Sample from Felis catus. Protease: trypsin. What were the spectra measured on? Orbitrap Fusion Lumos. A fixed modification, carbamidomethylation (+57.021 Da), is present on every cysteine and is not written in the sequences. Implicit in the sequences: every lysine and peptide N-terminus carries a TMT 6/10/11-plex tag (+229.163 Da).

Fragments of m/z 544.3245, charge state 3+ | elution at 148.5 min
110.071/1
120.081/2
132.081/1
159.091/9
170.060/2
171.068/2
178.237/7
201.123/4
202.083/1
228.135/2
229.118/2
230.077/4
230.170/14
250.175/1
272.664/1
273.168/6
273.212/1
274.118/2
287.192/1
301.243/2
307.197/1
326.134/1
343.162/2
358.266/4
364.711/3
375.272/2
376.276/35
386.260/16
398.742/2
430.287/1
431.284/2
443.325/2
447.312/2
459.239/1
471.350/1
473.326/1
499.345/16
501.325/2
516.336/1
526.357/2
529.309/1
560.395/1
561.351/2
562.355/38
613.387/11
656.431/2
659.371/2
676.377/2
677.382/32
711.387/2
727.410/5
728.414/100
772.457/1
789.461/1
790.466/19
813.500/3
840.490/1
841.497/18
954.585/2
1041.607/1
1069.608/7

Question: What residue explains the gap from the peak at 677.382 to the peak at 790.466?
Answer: Gap of 113.084 observed, consistent with residue mass 113.084 for leucine or isoleucine (L/I).

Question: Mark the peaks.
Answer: 376.276: y1 | 562.355: y2 | 677.382: y3 | 790.466: y4 | 287.192: b1 | 386.260: b2 | 499.345: b3 | 613.387: b4 | 728.414: b5 | 841.497: b6 | 954.585: b7 | 1069.608: b8 | 273.168: y2-NH3 2+ | 659.371: y3-H2O | 772.457: y4-H2O | 711.387: b5-NH3 | 358.266: a2 | 471.350: a3 | 813.500: a6 | 201.123: internal DI-CO | 202.083: internal ND-CO | 228.135: internal IN | 229.118: internal DI | 230.077: internal ND | 343.162: internal IND | 159.091: immonium W | 230.170: whole tag

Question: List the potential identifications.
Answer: GVINDILDWK
Assignment confidence: confident